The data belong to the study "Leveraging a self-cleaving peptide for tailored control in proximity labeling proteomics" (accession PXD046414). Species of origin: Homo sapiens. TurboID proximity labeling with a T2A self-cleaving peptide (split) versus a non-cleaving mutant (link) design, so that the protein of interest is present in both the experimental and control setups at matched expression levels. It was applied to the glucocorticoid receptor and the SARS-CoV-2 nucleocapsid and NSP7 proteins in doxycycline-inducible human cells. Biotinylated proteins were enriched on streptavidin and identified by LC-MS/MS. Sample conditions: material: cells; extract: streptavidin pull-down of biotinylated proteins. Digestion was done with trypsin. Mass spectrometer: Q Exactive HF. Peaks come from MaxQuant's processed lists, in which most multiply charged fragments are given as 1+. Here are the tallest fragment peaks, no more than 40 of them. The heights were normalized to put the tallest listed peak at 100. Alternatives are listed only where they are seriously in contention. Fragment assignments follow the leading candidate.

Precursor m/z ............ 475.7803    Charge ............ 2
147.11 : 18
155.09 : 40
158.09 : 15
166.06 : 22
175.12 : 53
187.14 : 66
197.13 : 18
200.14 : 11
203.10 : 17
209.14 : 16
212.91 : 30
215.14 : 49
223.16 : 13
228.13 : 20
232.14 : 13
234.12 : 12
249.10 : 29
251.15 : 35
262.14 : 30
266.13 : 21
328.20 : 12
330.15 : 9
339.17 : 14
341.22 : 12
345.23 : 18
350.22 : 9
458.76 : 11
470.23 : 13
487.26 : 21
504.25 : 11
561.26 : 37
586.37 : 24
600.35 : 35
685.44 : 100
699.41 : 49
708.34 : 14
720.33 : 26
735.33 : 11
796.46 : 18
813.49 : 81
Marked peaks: 685.44 [y6], 813.49 [y7], 175.12 [y1], 249.10 [b2-NH3], 586.37 [y5], 266.13 [b2], 345.23 [y3], 796.46 [y7-NH3], 158.09 [y1-NH3], 232.14 [y2], 341.22 [int VQL], 328.20 [y3-NH3]
Top hit: HQVQLLGR - confident, 99%
Formula: C41H71N15O11; Error: +0.3 ppm; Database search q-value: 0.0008; Protein match: Probable ATP-dependent RNA helicase DDX23 (DDX23, Q9BUQ8); Taxon: Homo sapiens; Residues the ladder does not order: Q4-L5